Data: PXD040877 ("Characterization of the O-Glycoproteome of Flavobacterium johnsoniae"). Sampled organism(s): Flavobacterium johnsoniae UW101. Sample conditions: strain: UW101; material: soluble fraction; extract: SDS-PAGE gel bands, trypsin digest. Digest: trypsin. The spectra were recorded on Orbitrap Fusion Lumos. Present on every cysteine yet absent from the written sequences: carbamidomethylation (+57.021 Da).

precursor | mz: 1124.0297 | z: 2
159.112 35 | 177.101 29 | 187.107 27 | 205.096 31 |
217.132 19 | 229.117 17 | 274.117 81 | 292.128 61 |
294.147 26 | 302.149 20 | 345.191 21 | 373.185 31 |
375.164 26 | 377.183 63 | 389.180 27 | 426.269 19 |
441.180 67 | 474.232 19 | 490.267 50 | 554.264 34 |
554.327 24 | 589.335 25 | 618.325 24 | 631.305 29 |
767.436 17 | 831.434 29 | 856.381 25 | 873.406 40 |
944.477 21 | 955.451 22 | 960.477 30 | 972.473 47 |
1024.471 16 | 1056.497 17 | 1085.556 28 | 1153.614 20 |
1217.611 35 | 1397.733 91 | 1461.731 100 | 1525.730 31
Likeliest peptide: GFSVETTPFGSIENQVIM[Oxidation]M[Oxidation]K 90%
Backbone bonds with an ion: 7 of 19; Species: Flavobacterium johnsoniae; Residues whose order the peaks leave open: G1-F2, V4-T7, P8-I12, E13-V16, M19-K20
Fragment matches: y13-CH4SO 1461.731, b3-H2O 274.117, y3 441.180, y3-CH4SO 377.183, b3 292.128, y4-CH4SO 490.267, y11-CH4SO 1217.611, y4 554.264, y13 1525.730, b4-H2O 373.185, b2 205.096, y8-CH4SO 960.477, y7-CH4SO 831.434, a2 177.101, int. PFGSIE 631.305, int. PFGS 389.180, y2 294.147, y5-CH4SO 589.335, int. PFG 302.149, y8 1024.471